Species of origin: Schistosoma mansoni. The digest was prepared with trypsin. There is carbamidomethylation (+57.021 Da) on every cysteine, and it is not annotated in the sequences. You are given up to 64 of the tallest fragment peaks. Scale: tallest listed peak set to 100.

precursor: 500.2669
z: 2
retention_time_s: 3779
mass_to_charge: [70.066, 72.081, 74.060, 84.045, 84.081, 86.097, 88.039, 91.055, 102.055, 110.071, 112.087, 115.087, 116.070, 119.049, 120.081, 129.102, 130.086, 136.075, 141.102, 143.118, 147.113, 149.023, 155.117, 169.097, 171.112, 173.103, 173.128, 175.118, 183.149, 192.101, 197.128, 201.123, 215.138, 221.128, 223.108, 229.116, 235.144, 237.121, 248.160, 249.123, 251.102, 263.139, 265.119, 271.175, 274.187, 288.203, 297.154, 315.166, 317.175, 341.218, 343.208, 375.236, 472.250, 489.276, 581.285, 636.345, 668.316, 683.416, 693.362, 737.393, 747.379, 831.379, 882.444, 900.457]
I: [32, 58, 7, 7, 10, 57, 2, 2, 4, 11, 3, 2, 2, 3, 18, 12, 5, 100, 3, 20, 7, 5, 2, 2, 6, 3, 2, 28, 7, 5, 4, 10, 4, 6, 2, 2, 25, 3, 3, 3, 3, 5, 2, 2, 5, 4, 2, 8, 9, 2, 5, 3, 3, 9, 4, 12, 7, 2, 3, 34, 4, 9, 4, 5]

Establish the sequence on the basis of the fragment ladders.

The neutral mass of the precursor (m/z 500.2669, 2+) is 998.519 Da.

y series read C-terminus first; origin at water plus a proton (19.018):
y1 175.118: +156.100 = R
y2 288.203: +113.085 = L/I
y3 375.236: +87.033 = S
y4 489.276: +114.040 = N
y5 636.345: +147.069 = F
y6 737.393: +101.048 = T
y7 900.457: +163.064 = Y
The gap from the last y ion to the whole peptide (MH+) is 99.07, which corresponds to V

Peptide: VYTFNSIR | calculated mass: 998.519 Da. Telling L from I takes more than these masses.

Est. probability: 99%
What each peak is: 175.118 [y1] | 288.203 [y2] | 375.236 [y3] | 489.276 [y4] | 636.345 [y5] | 737.393 [y6] | 900.457 [y7] | 263.139 [b2] | 271.175 [y2-NH3] | 472.250 [y4-NH3] | 882.444 [y7-H2O] | 235.144 [a2] | 173.128 [int(SI-CO)] | 201.123 [int(SI)] | 221.128 [int(TF-CO)] | 237.121 [int(YT-CO)] | 249.123 [int(TF)] | 265.119 [int(YT)] | 297.154 [int(NSI-H2O)] | 315.166 [int(NSI)] | 72.081 [V immonium] | 74.060 [T immonium] | 86.097 [L/I immonium] | 112.087 [R-NH3 immonium] | 120.081 [F immonium] | 136.075 [Y immonium]